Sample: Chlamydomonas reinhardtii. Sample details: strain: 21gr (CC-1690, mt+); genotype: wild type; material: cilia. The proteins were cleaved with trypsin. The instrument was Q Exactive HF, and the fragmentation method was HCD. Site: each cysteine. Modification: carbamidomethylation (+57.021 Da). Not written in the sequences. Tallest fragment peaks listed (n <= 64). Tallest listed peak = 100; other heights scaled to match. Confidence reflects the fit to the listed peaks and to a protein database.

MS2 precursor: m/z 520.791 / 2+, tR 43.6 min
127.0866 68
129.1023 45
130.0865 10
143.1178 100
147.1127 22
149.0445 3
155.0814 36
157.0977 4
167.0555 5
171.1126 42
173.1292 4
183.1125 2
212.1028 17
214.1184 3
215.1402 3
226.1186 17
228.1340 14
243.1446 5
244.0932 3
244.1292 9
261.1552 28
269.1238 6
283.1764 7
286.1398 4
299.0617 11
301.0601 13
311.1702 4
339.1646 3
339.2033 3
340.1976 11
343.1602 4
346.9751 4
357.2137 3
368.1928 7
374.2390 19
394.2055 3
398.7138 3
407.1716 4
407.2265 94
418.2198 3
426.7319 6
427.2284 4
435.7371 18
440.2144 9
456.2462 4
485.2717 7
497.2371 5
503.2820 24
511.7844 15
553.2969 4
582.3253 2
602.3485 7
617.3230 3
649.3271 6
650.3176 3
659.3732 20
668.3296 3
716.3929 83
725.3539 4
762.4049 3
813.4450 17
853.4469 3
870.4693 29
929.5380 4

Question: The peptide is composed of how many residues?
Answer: Number of residues: 11.

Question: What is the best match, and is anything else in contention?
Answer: GLGPGGVELNK (secure)

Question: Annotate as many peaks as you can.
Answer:
- GP-CO internal, 127.0866
- y1-H2O, 129.1023
- y1-NH3, 130.0865
- a2, 143.1178
- y1, 147.1127
- GP internal, 155.0814
- GV internal, 157.0977
- b2, 171.1126
- GPG internal, 212.1028
- GGV internal, 214.1184
- b3, 228.1340
- y2-H2O, 243.1446
- y2-NH3, 244.1292
- y2, 261.1552
- GPGG internal, 269.1238
- GVE internal, 286.1398
- PGGV internal, 311.1702
- GGVE internal, 343.1602
- y3-NH3, 357.2137
- y3, 374.2390
- y8-NH3++, 398.7138
- y8++, 407.2265
- y9-H2O++, 426.7319
- y9-NH3++, 427.2284
- y9++, 435.7371
- PGGVE internal, 440.2144
- VELN internal, 456.2462
- y4-H2O, 485.2717
- y4, 503.2820
- parent-H2O++, 511.7844
- PGGVEL internal, 553.2969
- y5, 602.3485
- b8-H2O, 649.3271
- y6, 659.3732
- y7, 716.3929
- y8, 813.4450
- y9-NH3, 853.4469
- y9, 870.4693

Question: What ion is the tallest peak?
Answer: The peak at m/z 143.1178 comes from a2, that is, the first 2 residues (GL), charge 1+, minus CO.

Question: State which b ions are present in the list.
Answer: b2 and b3.

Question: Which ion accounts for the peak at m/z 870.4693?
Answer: Ion: y9. m/z: 870.4693. Corresponds to the last 9 residues (GPGGVELNK), charge 1+.